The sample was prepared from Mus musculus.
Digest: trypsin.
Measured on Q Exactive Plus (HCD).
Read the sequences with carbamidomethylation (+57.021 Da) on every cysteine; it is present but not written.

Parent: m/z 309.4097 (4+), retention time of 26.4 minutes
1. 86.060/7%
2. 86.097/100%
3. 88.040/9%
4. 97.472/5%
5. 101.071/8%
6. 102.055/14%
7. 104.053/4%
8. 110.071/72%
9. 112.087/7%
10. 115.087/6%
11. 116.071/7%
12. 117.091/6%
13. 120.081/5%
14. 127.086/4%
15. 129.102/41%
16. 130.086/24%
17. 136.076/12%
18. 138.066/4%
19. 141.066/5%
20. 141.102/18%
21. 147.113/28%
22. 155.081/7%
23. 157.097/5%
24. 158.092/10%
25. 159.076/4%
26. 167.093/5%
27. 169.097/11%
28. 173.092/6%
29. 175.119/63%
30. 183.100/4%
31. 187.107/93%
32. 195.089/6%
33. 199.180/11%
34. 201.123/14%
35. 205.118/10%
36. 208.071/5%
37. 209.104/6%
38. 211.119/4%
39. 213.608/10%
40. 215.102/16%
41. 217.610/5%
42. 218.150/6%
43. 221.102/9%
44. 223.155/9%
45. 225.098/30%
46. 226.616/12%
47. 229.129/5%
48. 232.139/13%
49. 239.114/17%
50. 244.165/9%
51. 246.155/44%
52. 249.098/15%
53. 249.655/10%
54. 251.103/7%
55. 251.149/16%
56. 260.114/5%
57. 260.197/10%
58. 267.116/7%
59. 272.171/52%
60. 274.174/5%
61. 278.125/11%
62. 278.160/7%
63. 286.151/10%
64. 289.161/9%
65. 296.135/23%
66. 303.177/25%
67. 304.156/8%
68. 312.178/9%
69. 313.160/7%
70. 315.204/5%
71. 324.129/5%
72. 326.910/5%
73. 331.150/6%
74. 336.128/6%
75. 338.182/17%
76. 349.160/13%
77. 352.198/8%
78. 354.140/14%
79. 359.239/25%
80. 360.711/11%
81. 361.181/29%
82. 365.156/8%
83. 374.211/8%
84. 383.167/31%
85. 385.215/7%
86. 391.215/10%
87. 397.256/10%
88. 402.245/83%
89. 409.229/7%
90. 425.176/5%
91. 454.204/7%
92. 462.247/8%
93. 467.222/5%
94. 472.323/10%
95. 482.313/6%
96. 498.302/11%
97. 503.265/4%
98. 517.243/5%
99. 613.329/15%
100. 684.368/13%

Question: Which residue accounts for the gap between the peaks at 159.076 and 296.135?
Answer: gap=137.059; residue=histidine (H); residue mass=137.059

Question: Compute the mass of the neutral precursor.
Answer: The neutral mass is 1233.610 Da, from (m/z − 1.00728) × 4.

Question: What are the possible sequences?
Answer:
1. ASHASPADTHLK (0.99)

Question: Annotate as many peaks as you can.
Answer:
86.10 → imm(L/I)
110.07 → imm(H)
129.10 → y1-H2O
383.17 → internal-SHAS
147.11 → y1
130.09 → y1-NH3
296.14 → b3
613.33 → y5
354.14 → internal-DTH
349.16 → b4-H2O
684.37 → y6
498.30 → y4
278.13 → b3-H2O
391.22 → y7^2
249.66 → y4^2
260.20 → y2
397.26 → y3
88.04 → imm(D)
352.20 → internal-THL
454.20 → b5
336.13 → internal-DTH-H2O
141.07 → b2-H2O
425.18 → internal-ADTH
467.22 → internal-DTHL
159.08 → b2

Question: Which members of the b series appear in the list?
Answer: b2, b3 and b5.

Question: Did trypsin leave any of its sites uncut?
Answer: No.